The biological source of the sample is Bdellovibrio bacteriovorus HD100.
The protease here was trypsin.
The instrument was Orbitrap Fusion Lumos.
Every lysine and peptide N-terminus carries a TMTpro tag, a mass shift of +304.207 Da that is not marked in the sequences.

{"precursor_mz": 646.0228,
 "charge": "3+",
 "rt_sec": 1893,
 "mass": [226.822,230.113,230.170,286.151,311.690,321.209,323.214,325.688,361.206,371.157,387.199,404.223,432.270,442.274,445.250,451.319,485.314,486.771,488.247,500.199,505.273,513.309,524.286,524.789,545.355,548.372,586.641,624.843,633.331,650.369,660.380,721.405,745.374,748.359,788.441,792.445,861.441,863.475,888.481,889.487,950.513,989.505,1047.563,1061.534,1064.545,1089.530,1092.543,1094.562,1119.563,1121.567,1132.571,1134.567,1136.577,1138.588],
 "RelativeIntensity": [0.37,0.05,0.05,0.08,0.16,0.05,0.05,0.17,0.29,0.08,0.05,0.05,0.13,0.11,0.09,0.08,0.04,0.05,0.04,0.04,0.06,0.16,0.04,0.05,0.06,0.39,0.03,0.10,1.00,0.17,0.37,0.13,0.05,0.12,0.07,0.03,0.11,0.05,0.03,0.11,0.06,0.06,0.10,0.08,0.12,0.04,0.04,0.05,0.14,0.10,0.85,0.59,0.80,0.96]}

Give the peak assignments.
m/z 451.319: y1 +K
m/z 548.372: y2 +P
m/z 792.445: y4 +DE
m/z 863.475: y5 +A
m/z 950.513: y6 +S
m/z 1047.563: y7 +P
m/z 524.286: y7++
m/z 442.274: b1 +H
m/z 513.309: b2 +A
m/z 650.369: b3 +H
m/z 325.688: b3++
m/z 721.405: b4 +A
m/z 361.206: b4++
m/z 889.487: b6 +PA
m/z 445.250: b6++
m/z 485.314: a2
m/z 371.157: PSAD internal
m/z 500.199: PSADE internal
m/z 524.789: y7++ M+1

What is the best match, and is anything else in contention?
HAHAPAPSADEPK (99%)

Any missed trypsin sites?
None present.

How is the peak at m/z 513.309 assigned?
That's b2 at m/z 513.309, in other words the first 2 residues (HA), charge 1+.

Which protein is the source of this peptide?
histidine kinase (cheA, Q6MHS1), residues 127 to 139.